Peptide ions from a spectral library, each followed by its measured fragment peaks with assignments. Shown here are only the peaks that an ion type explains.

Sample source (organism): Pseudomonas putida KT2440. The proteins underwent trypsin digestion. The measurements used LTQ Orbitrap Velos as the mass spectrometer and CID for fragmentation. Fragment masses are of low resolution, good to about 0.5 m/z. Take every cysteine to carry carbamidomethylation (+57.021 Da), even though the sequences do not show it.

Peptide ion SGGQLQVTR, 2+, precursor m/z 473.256
157.1	5	y1-H2O
175.1	11	y1
202.1	5	b3
276.2	44	y2
312.2	6	b4-H2O
330.2	22	b4
375.3	68	y3
376.2	15	y3 13C
401.3	15	y7^2+
425.3	11	b5-H2O
426.2	29	b5-NH3
429.9	9	y8^2+
443.1	49	b5
485.2	7	y4-H2O
503.2	100	y4
504.2	26	y4 13C
553.2	7	b6-H2O
554.2	10	b6-NH3
571.1	11	b6
599.3	6	y5-NH3
616.3	89	y5
617.3	29	y5 13C
652.3	6	b7-H2O
653.3	9	b7-NH3
670.3	26	b7
671.2	5	b7 13C
744.3	6	y6
771.3	7	b8
801.4	9	y7
Est. probability: 99%